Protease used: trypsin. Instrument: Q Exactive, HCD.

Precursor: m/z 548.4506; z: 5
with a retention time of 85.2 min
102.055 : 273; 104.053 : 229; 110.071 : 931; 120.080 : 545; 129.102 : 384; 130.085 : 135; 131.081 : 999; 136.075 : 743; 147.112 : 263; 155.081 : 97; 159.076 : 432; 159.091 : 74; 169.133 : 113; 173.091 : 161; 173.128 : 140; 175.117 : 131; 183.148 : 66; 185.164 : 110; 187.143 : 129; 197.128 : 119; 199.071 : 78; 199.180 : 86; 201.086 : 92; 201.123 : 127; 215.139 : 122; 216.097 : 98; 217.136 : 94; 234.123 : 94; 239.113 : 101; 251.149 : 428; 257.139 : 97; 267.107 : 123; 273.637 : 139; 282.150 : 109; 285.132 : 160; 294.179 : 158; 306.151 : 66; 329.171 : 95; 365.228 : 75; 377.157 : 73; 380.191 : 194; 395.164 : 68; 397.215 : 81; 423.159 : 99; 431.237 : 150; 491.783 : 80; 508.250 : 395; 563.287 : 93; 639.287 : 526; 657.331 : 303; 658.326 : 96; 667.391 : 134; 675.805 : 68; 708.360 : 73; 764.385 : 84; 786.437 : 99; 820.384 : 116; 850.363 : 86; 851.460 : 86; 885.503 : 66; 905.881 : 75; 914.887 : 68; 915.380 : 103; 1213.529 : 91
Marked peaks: 131.081 = internal SA-CO, 110.071 = imm(H), 136.075 = imm(Y), 120.080 = imm(F), 639.287 = b5+, 159.076 = internal SA, 251.149 = b2+, 508.250 = b4+, 129.102 = y1-H2O+, 657.331 = y5+, 102.055 = imm(E), 147.112 = y1+, 104.053 = imm(M), 380.191 = b3+, 173.091 = internal AE-CO, 285.132 = internal FH, 294.179 = y2+, 431.237 = y3+, 173.128 = internal IS-CO, 130.085 = y1-NH3+, 201.123 = internal IS, 267.107 = internal HE, 239.113 = internal HT, 257.139 = internal FH-CO, 329.171 = y5++, 201.086 = internal AE, 850.363 = y13++, 905.881 = y14-H2O++, 377.157 = internal HEQ-H2O, 395.164 = internal HEQ, 914.887 = y14++, 675.805 = y10++
Leading candidate: LHEQMISAEDSFHTYEYPEHFK (prob. 99%)
Matched intensity: 74%
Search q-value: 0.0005
Observed mass: 2737.217 Da
Stretches of unproven order: L1-H2, I6-A8, D10-F12, H13-Y17, P18-E19